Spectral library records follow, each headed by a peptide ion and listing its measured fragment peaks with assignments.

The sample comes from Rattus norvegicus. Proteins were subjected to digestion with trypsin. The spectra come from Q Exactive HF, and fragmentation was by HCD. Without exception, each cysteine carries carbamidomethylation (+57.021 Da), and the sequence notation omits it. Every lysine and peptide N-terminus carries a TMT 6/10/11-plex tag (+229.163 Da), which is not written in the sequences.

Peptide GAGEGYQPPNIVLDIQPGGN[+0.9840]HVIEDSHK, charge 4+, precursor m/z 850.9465
101.072 7 Q immonium
110.072 9 H immonium
136.076 19 Y immonium
204.087 4
212.104 5 internal-PN
213.088 4
216.815 7
230.114 31
230.170 12 cleaved tag
248.181 8
281.164 4
309.157 18 internal-PPN
376.276 19 y1
394.245 9
422.239 14 internal-PPNI
473.330 14
521.310 13 internal-PPNIV
527.783 5
544.291 8 b4
563.263 5 internal-PGGN[+0.9840]HV
597.329 10 y8++
597.821 7
598.313 5
600.371 11 y3
601.306 16 b5
634.399 4 internal-PPNIVL
657.338 19
711.867 4 y11++
715.400 6 y4
727.375 4
736.384 8 a6
745.447 5
749.407 21
751.391 10 y12-H2O++
760.390 59 y12++
764.379 22 b6
781.409 5
788.432 17
806.418 4
815.417 7 y13-H2O++
815.909 17 y13-NH3++
821.938 5
831.108 4
837.115 22 y21+++
842.449 5
842.971 4
844.440 10 y5
860.497 5
864.445 13 a7
880.969 5 y14++
881.455 4
892.438 100 b7
938.479 8 y15++
957.522 13 y6
978.764 9
979.013 7
990.564 5
995.018 11 y16++
1044.566 6 y17++
1045.049 7
1056.599 6 y7
1193.645 5 y8
1200.598 4 b10
1519.774 9 y12
Posterior probability: 0.95

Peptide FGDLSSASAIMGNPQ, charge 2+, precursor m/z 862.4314
101.072 1 Q immonium
104.053 3 M immonium
110.072 3
120.081 1 F immonium
147.077 16 y1
167.081 2
175.119 4
217.099 2
217.121 3
217.141 1
226.119 1 y2-H2O
227.102 5 y2-NH3
228.100 1
230.171 8 cleaved tag
244.129 100 y2
303.113 2 internal-MGN
304.280 1
315.262 1
316.262 2
324.119 5
341.146 1 y3-NH3
343.254 2
358.171 2 y3
376.276 2
377.237 2 b1
400.712 1
409.717 1
445.239 1
488.753 6
524.269 4
549.288 10 b3
641.426 1
662.374 4 b4
749.401 5 b5
818.420 2 b6-H2O
836.438 5 b6
840.434 1
853.434 1 precursor-H2O++
853.930 2 precursor-H2O++ M+1
879.475 2 a7
889.470 1 b7-H2O
907.474 5 b7
976.492 4 b8-H2O
994.502 7 b8
1037.542 2 a9
1047.535 5 b9-H2O
1065.544 17 b9
1116.674 1
1150.630 1 a10
1178.625 11 b10
1309.672 4 b11
1366.688 4 b12
1380.625 2
1381.644 2
1383.705 1
1435.714 2
1452.731 2 a13
1463.704 1 b13-NH3
1480.736 9 b13
1481.729 9 b13 M+1
1565.774 1
1566.759 2
1567.779 2
1568.779 2
Posterior probability: 0.99

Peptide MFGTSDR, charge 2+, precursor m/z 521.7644
110.072 25
112.088 13 R-NH3 immonium
116.071 7
120.081 7 F immonium
123.894 3
133.043 4
136.076 10
144.451 2
157.109 3 y1-H2O
158.057 4
158.093 18 y1-NH3
175.119 100 y1
175.156 5
186.153 3
188.159 3
217.032 3
217.056 6
217.089 20
218.032 5
218.052 6
218.072 6
230.171 39 cleaved tag
246.156 3
248.180 12
273.120 8 y2-NH3
290.146 3 y2
301.203 2
304.306 5
333.217 6 a1
343.255 4
360.150 4 y3-NH3
361.210 16 b1
367.227 4
376.276 15
433.296 3
472.764 3
499.751 3
500.756 3
508.279 6 b2
512.276 3
512.758 7 precursor-H2O++
513.817 3
535.243 4 y5
557.327 7
565.305 10 b3
638.350 4 a4
666.350 9 b4
670.405 8
682.317 14 y6
701.345 4
702.427 4
744.444 4
753.377 5 b5
783.499 5
813.354 6
815.481 3
868.405 27 b6
870.382 4
884.397 7
885.398 26
886.385 27
887.401 16
887.542 4
888.384 19
Posterior probability: 0.98